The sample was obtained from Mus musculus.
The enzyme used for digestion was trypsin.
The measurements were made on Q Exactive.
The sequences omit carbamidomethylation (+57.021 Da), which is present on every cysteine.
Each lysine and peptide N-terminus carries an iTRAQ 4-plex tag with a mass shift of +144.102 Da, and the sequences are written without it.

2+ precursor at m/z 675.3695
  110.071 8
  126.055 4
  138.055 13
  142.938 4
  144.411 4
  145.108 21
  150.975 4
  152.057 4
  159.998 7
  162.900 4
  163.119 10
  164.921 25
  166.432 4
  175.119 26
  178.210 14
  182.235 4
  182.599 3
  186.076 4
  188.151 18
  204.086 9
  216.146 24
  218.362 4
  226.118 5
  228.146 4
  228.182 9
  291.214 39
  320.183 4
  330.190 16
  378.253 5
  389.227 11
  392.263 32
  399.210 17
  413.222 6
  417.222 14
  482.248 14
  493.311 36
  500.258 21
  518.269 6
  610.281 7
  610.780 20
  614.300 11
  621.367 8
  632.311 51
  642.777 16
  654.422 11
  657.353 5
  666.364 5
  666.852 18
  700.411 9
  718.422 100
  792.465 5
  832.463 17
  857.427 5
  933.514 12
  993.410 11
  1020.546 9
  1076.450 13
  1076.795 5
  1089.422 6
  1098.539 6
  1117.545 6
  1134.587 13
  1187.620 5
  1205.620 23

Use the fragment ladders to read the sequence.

Neutral mass 1348.724 Da (precursor m/z 675.3695, 2+).

y series | from C-terminus | start H2O + H+ (19.018):
y1 291.214: +272.196 = K(+144.10)
y2 392.263: +101.049 = T
y3 493.311: +101.048 = T
y4 621.367: +128.056 = Q
y5 718.422: +97.055 = P
y6 832.463: +114.041 = N
y7 933.514: +101.051 = T
y8 1020.546: +87.032 = S
y9 1134.587: +114.041 = N
Remainder from the last y ion to MH+: 215.14 = A with the terminal +144.10

b series from the N-terminal end, starting value H+ (1.007):
b1 216.146: +215.139 = A with the terminal +144.10
b2 330.190: +114.044 = N
b3 417.222: +87.032 = S
b4 518.269: +101.047 = T
b5 632.311: +114.042 = N
b7 857.427: +225.116 = a gap consistent with P + Q
From the final b ion to the whole peptide (MH+ minus water): 474.29 = an unread stretch

Answer: the peptide is ANSTNPQTTK, with calculated mass 1348.719 Da.

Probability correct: 0.99
Fragment assignments: 145.108 (whole tag); 188.151 (a1); 216.146 (b1); 226.118 (int. PQ); 291.214 (y1); 330.190 (b2); 389.227 (a3); 392.263 (y2); 399.210 (b3-H2O); 417.222 (b3); 493.311 (y3); 500.258 (b4-H2O); 518.269 (b4); 614.300 (b5-H2O); 621.367 (y4); 632.311 (b5); 666.364 (prec-H2O 2+); 666.852 (prec-NH3 2+); 700.411 (y5-H2O); 718.422 (y5); 832.463 (y6); 857.427 (b7); 933.514 (y7); 1020.546 (y8); 1134.587 (y9)